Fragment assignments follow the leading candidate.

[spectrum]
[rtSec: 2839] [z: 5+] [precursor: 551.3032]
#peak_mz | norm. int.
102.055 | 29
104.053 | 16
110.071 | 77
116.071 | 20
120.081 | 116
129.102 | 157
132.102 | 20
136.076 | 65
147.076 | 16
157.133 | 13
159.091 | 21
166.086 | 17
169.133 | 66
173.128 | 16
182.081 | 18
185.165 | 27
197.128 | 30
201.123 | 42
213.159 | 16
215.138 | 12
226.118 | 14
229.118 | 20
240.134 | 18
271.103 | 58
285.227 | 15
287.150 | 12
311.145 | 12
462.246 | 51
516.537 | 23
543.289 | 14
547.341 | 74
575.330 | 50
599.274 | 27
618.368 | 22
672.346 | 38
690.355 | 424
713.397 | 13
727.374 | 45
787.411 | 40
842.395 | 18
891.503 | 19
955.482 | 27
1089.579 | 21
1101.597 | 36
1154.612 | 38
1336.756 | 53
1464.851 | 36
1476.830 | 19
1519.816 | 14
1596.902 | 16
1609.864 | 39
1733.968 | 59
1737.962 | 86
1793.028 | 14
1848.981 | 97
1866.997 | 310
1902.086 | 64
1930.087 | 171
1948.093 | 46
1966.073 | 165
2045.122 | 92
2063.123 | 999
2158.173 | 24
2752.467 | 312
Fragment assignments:
ion	m/z
y2	271.10
y5	599.27
y6	727.37
y7	842.40
y8	955.48
y10	1154.61
y14	1609.86
y15	1737.96
y16	1867.00
y17	1966.07
y18	2063.12
y19++	1089.58
b4	462.25
b5	575.33
b6	690.36
b7	787.41
y16-H2O	1848.98
y18-H2O	2045.12
b2-NH3	287.15
b6-H2O	672.35
p	2752.47
internal PV-CO	169.13
internal PV	197.13
internal LD-CO	201.12
internal TL	215.14
internal LD	229.12
imm(E)	102.06
imm(H)	110.07
imm(F)	120.08
Matches:
- FRGTLDPVEKALRDAKLDKSQIHD: very high, 99%
Chemical formula: C120H198N36O38 | Calculated mass: 2751.4668 Da | Matched intensity: 74% | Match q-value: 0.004 | Source protein: Heat shock cognate 71 kDa protein (Hspa8, P63017) | Protein positions: 310-333 | Precursor neutral mass: 2751.480 Da

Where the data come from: The sample was sourced from Mus musculus. Measurement was carried out with no protease digestion. MS/MS acquired on Q Exactive.